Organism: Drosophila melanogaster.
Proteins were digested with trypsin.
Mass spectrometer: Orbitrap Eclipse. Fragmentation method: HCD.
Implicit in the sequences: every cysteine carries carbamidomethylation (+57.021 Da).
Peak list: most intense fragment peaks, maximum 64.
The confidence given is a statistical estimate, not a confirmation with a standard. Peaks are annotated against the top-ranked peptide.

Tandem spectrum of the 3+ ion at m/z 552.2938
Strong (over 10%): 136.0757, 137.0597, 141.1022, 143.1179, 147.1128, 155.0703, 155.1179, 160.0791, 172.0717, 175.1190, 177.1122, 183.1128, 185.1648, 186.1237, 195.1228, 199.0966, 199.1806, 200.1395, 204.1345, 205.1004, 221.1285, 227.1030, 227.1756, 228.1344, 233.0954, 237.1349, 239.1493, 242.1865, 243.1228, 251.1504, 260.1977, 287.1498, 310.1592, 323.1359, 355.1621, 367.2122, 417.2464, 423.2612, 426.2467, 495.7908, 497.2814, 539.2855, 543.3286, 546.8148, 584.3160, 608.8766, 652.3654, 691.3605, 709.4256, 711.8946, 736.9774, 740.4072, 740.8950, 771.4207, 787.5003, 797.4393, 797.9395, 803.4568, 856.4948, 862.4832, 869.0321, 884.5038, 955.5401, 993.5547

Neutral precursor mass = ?
A neutral mass of 1653.860 Da follows from (m/z − 1.00728) × 3.

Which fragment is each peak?
147.1128 [y1] | 771.4207 [y5] | 884.5038 [y6] | 204.1345 [y2] | 417.2464 [y4] | 186.1237 [y2-H2O] | 955.5401 [y7] | 205.1004 [a2] | 711.8946 [y11++] | 233.0954 [b2]

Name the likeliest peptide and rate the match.
MTPEQLAIK(+226.08)NVGK (highly likely, 90%)

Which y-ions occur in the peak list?
y1, y2, y4, y5, y6, y7 and y11.

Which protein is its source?
26S proteasome non-ATPase regulatory subunit 14 (Rpn11, Q9V3H2), residues 263 to 275.

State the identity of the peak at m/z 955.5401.
The peak at m/z 955.5401 is assigned to y7, which represents the last 7 residues (AIKNVGK), charge 1+.

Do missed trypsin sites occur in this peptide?
Zero.